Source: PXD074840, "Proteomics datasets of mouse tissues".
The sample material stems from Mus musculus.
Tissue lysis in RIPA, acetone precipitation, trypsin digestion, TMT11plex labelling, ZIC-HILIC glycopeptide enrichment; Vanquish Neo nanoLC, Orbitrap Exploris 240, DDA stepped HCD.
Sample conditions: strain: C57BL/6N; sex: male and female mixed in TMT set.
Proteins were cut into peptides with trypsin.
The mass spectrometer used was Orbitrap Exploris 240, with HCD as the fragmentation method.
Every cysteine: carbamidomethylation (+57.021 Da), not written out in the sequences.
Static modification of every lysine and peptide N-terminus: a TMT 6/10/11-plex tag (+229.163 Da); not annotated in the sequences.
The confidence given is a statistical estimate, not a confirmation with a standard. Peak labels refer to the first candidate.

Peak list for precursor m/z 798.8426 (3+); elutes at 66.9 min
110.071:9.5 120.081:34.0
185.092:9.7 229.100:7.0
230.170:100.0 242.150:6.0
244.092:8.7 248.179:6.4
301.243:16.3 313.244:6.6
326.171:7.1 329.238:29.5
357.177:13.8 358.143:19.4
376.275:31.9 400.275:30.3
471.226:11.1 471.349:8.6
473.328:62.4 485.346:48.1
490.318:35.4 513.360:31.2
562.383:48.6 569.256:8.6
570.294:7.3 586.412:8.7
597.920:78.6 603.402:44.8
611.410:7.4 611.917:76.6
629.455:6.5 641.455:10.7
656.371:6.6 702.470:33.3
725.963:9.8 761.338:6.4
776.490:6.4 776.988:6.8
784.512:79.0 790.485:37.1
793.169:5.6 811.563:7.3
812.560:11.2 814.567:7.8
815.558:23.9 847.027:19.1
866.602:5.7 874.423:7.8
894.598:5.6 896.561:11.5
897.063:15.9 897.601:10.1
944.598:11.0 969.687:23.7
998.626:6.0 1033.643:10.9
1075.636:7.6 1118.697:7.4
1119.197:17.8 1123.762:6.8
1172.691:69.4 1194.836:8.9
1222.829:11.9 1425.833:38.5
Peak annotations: 376.275: y1 | 490.318: y2 | 603.402: y3 | 702.470: y4 | 815.558: y5 | 944.598: y6 | 1075.636: y7 | 1172.691: y8 | 1425.833: y11 | 1033.643: y15(2+) | 329.238: b1 | 400.275: b2 | 513.360: b3 | 969.687: b5 | 485.346: b5(2+) | 1123.762: b7 | 562.383: b7(2+) | 1222.829: b8 | 611.917: b8(2+) | 725.963: b10(2+) | 790.485: b11(2+) | 847.027: b12(2+) | 896.561: b13(2+) | 301.243: a1 | 1194.836: a8 | 793.169: p-NH3(3+) | 229.100: int(PM) | 358.143: int(PME) | 471.226: int(PMEI) | 570.294: int(PMEIV) | 611.410: int(VKPG) | 641.455: int(AIVK) | 230.170: whole tag | 897.063: b13(2+) M+1
Peptide call: VAIVKPGVPMEIVLNK
Conf.: very high, 99%
Elemental formula: C103[13C]12H199N22[15N]3O26S; Calculated mass: 2393.5052 Da; Share of listed intensity explained: 66%; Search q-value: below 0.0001; Taxon: Mus musculus; Observed mass: 2393.506 Da; Order not fixed by the main ion series: V4-K5, P6-G7